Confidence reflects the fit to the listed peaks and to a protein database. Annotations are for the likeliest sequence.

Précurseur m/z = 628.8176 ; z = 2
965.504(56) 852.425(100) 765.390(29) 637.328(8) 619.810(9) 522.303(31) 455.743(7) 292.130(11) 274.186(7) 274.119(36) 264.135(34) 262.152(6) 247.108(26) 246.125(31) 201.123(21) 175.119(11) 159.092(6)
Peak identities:
ion	m/z
y1	175.12
y2	262.15
y4	522.30
y5	637.33
y7	765.39
y8	852.43
y9	965.50
b2	292.13
b2-H2O	274.12
a2	264.14
p-H2O^2	619.81
int. IS	201.12
Top hit: QYISGADFLSR
Estimated probability: 0.99
Other contenders: none in contention
Elemental formula: C56H85N15O18; Calculated mass: 1255.6197 Da; Backbone bonds with an ion: 7 of 10; From protein: Uncharacterized protein (THAPSDRAFT_25011, B8CDF8); Residues: 266-276; Residues whose order the peaks leave open: Q1-Y2, G5-A6, F8-L9

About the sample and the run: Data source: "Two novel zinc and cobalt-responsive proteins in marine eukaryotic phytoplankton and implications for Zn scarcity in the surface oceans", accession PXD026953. Experimental condition: organism: Thalassiosira pseudonana; strain: CCMP1335; material: whole cells; treatment: cobalt added (no zinc); time: log phase; medium: EDTA-buffered trace metal seawater medium. enzyme=trypsin. Note that the instrument was Q Exactive.